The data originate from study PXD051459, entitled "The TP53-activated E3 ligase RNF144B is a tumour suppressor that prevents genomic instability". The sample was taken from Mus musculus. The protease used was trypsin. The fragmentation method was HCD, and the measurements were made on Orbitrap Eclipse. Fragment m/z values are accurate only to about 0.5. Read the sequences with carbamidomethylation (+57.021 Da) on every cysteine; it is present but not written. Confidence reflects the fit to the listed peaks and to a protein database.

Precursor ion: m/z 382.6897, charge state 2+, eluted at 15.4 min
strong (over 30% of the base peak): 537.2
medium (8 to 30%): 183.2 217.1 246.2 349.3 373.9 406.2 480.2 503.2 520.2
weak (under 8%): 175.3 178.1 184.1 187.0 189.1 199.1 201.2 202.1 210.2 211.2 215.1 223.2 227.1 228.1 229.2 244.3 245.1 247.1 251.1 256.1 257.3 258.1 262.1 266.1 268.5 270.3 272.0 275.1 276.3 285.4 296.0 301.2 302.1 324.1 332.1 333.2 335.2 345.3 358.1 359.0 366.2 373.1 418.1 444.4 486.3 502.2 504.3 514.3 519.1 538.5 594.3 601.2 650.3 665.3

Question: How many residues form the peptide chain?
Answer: The peptide has 8 residues.

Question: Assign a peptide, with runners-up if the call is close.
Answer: GGLGMSSR, 99%

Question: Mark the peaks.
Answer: y2 at 262.1; y3 at 349.3; y4 at 480.2; y5 at 537.2; y6 at 650.3; b3 at 228.1; b6 at 503.2; y2-NH3 at 245.1; y5-NH3 at 520.2; b3-H2O at 210.2; p-H2O++ at 373.9; b6 isotope at 504.3

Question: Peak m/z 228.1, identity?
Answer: The peak at m/z 228.1 comes from b3, that is, the first 3 residues (GGL), charge 1+.

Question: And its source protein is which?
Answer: Rho guanine nucleotide exchange factor 1 (Arhgef1, Q61210), residues 301 to 308.